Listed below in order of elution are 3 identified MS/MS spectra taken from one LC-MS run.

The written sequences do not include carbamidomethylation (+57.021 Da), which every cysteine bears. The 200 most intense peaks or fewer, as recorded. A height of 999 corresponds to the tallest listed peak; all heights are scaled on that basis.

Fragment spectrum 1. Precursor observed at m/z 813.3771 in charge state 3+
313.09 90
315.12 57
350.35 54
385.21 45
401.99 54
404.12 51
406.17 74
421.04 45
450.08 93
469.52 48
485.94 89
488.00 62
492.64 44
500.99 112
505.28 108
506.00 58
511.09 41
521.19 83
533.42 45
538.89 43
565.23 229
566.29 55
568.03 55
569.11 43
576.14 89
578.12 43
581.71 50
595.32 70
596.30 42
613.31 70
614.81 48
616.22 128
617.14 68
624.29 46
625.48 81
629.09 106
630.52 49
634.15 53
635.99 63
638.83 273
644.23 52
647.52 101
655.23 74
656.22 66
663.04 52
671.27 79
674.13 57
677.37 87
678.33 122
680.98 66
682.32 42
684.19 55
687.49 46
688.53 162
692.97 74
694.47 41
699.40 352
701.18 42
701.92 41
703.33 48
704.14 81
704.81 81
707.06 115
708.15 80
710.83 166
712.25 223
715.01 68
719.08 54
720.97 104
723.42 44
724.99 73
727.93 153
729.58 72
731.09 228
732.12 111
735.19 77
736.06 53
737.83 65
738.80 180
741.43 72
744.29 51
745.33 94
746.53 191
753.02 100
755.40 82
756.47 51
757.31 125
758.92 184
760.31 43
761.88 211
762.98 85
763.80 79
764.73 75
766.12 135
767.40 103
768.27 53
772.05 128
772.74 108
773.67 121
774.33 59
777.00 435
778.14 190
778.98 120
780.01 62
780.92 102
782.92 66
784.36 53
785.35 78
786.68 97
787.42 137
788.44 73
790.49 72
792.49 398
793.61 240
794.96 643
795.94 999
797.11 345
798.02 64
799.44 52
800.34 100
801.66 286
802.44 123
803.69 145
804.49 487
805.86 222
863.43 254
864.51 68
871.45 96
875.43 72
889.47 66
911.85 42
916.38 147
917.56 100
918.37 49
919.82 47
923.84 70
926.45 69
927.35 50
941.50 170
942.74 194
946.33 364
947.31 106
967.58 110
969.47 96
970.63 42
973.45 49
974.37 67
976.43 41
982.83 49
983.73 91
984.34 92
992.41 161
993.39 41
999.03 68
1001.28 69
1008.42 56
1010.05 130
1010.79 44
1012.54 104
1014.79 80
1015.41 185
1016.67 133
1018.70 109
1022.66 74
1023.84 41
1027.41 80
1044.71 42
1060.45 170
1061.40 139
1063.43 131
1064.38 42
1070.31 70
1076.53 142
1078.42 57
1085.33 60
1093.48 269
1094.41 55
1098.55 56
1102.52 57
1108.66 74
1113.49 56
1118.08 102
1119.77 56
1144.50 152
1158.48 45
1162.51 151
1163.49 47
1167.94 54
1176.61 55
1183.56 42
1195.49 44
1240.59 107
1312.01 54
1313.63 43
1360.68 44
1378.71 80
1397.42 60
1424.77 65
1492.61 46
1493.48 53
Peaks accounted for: 406.17 (y4); 505.28 (y5); 576.14 (y6); 625.48 (b12^2); 638.83 (y13^2); 712.25 (y14^2); 761.88 (y15^2); 794.96 (b15^2); 916.38 (b9); 917.56 (b9 M+1); 946.33 (y10); 947.31 (y10 M+1); 967.58 (b19^2); 1015.41 (b10); 1018.70 (y20^2); 1060.45 (y11); 1061.40 (y11 M+1); 1118.08 (b22^2); 1144.50 (b11-H2O); 1162.51 (b11); 1163.49 (b11 M+1); 1378.71 (b13); 1492.61 (b14); 1493.48 (b14 M+1)
Match: STVDPSTEVVFSENPDSAAVDSGK
Est. probability: 99%
Theoretical neutral mass: 2437.1133 Da
Stretches of unproven order: S1-D4, P5-V9, D16-A18, D21-S22, G23-K24

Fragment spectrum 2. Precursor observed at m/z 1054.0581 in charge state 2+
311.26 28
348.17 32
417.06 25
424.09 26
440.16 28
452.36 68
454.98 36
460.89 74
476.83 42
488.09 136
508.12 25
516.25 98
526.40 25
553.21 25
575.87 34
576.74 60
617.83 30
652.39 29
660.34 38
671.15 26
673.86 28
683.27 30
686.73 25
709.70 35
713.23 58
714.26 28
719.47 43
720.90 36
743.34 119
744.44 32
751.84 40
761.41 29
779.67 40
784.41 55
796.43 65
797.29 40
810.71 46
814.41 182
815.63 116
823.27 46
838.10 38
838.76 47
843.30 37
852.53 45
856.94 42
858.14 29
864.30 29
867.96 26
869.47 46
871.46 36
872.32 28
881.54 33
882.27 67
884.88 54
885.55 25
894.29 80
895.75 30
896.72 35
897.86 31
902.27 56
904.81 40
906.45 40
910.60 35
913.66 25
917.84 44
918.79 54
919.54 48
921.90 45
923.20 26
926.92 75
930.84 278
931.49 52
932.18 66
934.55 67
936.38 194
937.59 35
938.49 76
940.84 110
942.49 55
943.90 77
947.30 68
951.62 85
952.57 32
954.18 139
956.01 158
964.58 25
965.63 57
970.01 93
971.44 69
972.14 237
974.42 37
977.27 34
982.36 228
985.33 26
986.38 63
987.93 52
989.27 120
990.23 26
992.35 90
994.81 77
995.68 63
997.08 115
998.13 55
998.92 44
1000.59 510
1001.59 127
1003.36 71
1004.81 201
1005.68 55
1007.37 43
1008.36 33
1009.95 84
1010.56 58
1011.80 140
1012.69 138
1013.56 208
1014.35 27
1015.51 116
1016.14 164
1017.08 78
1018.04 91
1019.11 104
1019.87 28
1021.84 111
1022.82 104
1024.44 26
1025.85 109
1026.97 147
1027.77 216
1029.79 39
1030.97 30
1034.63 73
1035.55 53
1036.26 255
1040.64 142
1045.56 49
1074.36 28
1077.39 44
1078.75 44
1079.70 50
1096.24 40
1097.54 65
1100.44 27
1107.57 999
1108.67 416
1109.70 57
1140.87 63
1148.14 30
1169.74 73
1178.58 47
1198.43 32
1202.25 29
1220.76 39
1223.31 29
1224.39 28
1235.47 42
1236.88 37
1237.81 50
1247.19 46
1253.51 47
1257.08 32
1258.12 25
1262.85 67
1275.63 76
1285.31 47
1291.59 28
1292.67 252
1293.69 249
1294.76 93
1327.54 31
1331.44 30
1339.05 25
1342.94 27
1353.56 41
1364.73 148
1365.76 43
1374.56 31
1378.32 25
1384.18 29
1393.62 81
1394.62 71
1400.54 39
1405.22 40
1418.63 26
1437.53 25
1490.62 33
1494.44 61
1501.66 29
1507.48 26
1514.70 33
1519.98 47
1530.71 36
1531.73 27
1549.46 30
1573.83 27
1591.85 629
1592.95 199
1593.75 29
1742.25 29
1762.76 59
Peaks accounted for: 516.25 (b5); 743.34 (y7); 744.44 (y7 M+1); 814.41 (y8); 1000.59 (b11); 1001.59 (b11 M+1); 1004.81 (y21^2); 1010.56 (y10); 1097.54 (b12); 1107.57 (y11); 1108.67 (y11 M+1); 1292.67 (y14); 1293.69 (b14); 1294.76 (b14 M+1); 1364.73 (b15); 1365.76 (b15 M+1); 1393.62 (y15); 1394.62 (y15 M+1); 1573.83 (y17-H2O); 1591.85 (y17); 1592.95 (y17 M+1)
Match: VM[Oxidation]VGLPTTGGAPPVAPVEEAAK
Est. probability: 99%
Theoretical neutral mass: 2106.1031 Da
Stretches of unproven order: M2-L5, P6-T7, G9-A11, P13-V14, P16-K22

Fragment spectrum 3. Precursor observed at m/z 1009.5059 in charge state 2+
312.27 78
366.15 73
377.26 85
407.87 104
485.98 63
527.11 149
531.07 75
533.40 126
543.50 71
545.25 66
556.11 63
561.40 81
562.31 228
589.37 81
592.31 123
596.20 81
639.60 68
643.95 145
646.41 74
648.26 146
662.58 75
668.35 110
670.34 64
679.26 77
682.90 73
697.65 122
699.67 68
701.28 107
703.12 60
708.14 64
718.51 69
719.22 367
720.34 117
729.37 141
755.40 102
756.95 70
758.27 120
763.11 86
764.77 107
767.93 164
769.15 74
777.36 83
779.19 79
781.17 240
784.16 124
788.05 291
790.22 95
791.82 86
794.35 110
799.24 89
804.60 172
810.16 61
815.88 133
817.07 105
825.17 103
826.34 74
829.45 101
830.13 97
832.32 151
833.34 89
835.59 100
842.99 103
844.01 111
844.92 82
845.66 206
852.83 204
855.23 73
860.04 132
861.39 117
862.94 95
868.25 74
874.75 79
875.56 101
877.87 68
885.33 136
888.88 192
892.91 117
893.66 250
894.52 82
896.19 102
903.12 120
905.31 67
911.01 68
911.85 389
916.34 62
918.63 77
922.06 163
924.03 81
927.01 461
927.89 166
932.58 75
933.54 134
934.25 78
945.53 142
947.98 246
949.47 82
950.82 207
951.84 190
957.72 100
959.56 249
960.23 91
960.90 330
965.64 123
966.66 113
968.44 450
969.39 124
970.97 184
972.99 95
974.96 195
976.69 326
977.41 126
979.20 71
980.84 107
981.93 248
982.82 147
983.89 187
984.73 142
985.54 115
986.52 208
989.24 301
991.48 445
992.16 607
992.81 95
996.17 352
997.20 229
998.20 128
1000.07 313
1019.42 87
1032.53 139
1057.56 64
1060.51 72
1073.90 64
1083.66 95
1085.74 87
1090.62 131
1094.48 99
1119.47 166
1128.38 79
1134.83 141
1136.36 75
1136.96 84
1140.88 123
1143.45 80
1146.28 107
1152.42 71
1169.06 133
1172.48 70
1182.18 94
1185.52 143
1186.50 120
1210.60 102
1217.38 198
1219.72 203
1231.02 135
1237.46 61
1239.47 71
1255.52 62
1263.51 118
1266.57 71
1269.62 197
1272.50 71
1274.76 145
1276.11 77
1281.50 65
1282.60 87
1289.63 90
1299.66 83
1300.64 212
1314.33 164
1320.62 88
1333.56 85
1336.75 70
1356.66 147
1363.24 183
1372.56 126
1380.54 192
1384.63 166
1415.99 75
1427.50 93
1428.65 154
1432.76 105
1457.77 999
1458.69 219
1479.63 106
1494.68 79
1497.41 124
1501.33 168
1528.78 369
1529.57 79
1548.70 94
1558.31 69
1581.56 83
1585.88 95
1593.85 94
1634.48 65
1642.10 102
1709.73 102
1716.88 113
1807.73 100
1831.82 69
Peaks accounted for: 377.26 (b3); 533.40 (y5); 561.40 (b5); 719.22 (y7); 720.34 (y7 M+1); 755.40 (b7-NH3); 832.32 (y8); 833.34 (y8 M+1); 868.25 (b8-NH3); 885.33 (b8); 927.01 (y18-H2O^2); 945.53 (y9); 968.44 (b9-H2O); 986.52 (b9); 1000.07 (precursor-H2O^2); 1032.53 (y10); 1281.50 (b12-H2O); 1282.60 (b12-NH3); 1299.66 (b12); 1356.66 (b13); 1457.77 (y14); 1458.69 (y14 M+1); 1528.78 (y15)
Match: M[Oxidation]NDIAPNLTSLIGEMVGAR
Est. probability: 99%
Theoretical neutral mass: 2016.9972 Da
Stretches of unproven order: M1-D3, P6-L8, M15-R19

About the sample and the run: The digesting enzyme was trypsin. Fragmented using CID. Expect fragment mass errors of up to 0.5 m/z.